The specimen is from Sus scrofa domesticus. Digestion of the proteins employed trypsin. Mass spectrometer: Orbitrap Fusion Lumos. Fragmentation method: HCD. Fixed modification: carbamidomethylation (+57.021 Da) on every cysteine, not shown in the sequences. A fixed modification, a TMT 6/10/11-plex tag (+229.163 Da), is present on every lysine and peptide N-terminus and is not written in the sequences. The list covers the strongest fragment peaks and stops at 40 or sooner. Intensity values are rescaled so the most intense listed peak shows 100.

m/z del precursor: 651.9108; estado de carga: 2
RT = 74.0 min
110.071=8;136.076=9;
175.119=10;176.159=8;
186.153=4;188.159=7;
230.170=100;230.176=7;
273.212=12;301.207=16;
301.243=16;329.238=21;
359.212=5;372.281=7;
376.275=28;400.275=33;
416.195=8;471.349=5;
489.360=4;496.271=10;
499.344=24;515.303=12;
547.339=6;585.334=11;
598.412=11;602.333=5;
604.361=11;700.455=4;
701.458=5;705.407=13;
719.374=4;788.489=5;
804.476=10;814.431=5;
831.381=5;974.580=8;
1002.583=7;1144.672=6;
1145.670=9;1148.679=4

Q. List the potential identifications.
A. VAVVTGGNK, probability 99%

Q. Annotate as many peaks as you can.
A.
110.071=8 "unknown";136.076=9 "unknown";
175.119=10 "unknown";176.159=8 "unknown";
186.153=4 "unknown";188.159=7 "unknown";
230.170=100 "intact tag";230.176=7 "unknown";
273.212=12 "unknown";301.207=16 "unknown";
301.243=16 "a1+";329.238=21 "b1+";
359.212=5 "unknown";372.281=7 "a2+";
376.275=28 "y1+";400.275=33 "b2+";
416.195=8 "unknown";471.349=5 "a3+";
489.360=4 "unknown";496.271=10 "unknown";
499.344=24 "b3+";515.303=12 "unknown";
547.339=6 "y3+";585.334=11 "unknown";
598.412=11 "b4+";602.333=5 "unknown";
604.361=11 "y4+";700.455=4 "unknown";
701.458=5 "unknown";705.407=13 "y5+";
719.374=4 "unknown";788.489=5 "unknown";
804.476=10 "y6+";814.431=5 "unknown";
831.381=5 "unknown";974.580=8 "y8+";
1002.583=7 "unknown";1144.672=6 "unknown";
1145.670=9 "unknown";1148.679=4 "unknown"

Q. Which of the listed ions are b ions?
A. b1, b2, b3 and b4.

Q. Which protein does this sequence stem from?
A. Carbonyl reductase (NADPH) (A0A481BPQ4), residues 7 to 15 (other genes whose proteins hold it: 8).

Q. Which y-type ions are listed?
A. y1, y3, y4, y5, y6 and y8.

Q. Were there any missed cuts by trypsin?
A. No, none.